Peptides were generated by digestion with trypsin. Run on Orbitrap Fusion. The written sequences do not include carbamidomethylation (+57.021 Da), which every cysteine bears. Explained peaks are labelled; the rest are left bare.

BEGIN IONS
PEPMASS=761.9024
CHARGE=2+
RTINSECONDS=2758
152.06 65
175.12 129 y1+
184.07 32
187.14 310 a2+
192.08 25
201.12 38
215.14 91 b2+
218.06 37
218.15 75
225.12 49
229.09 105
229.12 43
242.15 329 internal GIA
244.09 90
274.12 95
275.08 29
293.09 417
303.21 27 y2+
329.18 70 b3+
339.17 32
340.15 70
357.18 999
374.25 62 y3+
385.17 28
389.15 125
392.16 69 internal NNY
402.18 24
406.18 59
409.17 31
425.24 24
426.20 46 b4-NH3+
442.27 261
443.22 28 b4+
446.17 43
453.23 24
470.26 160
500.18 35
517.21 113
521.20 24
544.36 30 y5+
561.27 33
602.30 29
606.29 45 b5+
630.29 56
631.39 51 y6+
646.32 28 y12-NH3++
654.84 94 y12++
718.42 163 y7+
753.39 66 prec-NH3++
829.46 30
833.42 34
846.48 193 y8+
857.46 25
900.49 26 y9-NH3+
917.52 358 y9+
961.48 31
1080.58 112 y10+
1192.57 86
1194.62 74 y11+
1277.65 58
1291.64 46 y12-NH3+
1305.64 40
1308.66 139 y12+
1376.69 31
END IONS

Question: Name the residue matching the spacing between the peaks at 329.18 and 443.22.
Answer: Subtraction gives 114.04, which matches the residue mass of asparagine (N) (114.04).

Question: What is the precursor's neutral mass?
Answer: Neutral mass: 1521.790 Da; formula: (m/z − 1.00728) × 2.

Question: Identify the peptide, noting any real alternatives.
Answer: TINNYAQSSGIAKR
Confidence: 99%

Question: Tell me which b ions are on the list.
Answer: b2, b3, b4 and b5.

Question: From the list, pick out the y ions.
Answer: y1, y2, y3, y5, y6, y7, y8, y9, y10, y11 and y12.